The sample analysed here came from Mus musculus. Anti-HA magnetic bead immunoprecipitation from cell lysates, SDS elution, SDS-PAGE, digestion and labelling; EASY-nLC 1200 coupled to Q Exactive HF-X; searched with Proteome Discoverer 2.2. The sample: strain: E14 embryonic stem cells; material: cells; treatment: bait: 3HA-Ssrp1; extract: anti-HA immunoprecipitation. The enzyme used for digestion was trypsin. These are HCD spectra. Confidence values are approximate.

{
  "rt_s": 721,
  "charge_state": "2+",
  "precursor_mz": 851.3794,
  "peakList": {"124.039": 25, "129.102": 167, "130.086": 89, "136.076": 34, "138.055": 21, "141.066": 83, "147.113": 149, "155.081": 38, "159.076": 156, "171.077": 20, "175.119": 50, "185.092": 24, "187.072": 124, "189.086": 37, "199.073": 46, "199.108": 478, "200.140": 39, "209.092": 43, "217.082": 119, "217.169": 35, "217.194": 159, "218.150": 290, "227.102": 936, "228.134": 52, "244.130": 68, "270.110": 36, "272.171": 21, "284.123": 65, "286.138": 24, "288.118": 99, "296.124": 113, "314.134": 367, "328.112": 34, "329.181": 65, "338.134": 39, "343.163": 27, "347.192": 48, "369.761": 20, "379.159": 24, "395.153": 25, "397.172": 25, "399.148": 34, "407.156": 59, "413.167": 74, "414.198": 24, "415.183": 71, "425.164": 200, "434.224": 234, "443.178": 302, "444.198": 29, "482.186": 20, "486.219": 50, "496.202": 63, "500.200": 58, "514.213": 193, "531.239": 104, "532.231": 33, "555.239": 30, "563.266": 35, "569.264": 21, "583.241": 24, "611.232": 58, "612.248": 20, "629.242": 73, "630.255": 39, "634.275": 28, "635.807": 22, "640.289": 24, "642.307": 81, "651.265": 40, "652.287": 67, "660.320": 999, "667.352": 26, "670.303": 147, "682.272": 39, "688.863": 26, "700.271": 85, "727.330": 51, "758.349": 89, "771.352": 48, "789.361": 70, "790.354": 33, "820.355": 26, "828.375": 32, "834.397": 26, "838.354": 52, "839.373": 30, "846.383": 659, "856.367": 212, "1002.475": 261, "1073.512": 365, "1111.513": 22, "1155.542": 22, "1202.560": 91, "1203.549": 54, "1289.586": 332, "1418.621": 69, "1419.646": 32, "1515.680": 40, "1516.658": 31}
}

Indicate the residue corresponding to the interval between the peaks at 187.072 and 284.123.
That is a gap of 97.051, so it matches proline (P) (residue mass 97.053).

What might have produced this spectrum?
{"GEPESEAK(fo)GEPESEAK": "90%"}

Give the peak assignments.
147.113 = y(1) | 218.150 = y(2) | 347.192 = y(3) | 434.224 = y(4) | 563.266 = y(5) | 660.320 = y(6) | 789.361 = y(7) | 846.383 = y(8) | 1002.475 = y(9) | 1073.512 = y(10) | 1202.560 = y(11) | 1289.586 = y(12) | 1418.621 = y(13) | 1515.680 = y(14) | 758.349 = y(14)^2+ | 187.072 = b(2) | 284.123 = b(3) | 413.167 = b(4) | 500.200 = b(5) | 629.242 = b(6) | 700.271 = b(7) | 856.367 = b(8) | 129.102 = y(1)-H2O | 130.086 = y(1)-NH3 | 200.140 = y(2)-H2O | 329.181 = y(3)-H2O | 642.307 = y(6)-H2O | 771.352 = y(7)-H2O | 828.375 = y(8)-H2O | 415.183 = y(8)-NH3^2+ | 395.153 = b(4)-H2O | 482.186 = b(5)-H2O | 611.232 = b(6)-H2O | 682.272 = b(7)-H2O | 838.354 = b(8)-H2O | 159.076 = a(2) | 189.086 = ES-CO internal | 199.073 = ES-H2O internal | 199.108 = EP-CO internal | 209.092 = EP-H2O internal | 217.082 = ES internal | 227.102 = EP internal | 228.134 = AK(fo) internal | 270.110 = SEA-H2O internal | 288.118 = SEA internal | 296.124 = PES-H2O internal | 314.134 = PES internal | 343.163 = K(fo)GE internal | 414.198 = EAK(fo)G internal | 443.178 = EPES internal | 514.213 = PESEA internal | 670.303 = PESEAK(fo) internal

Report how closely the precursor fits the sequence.
Taking 851.3761 as the calculated m/z, the error equals +3.8 ppm.

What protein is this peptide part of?
Germ cell nuclear acidic protein (Gcna, A0A1D9BZF0), residues 175 to 190.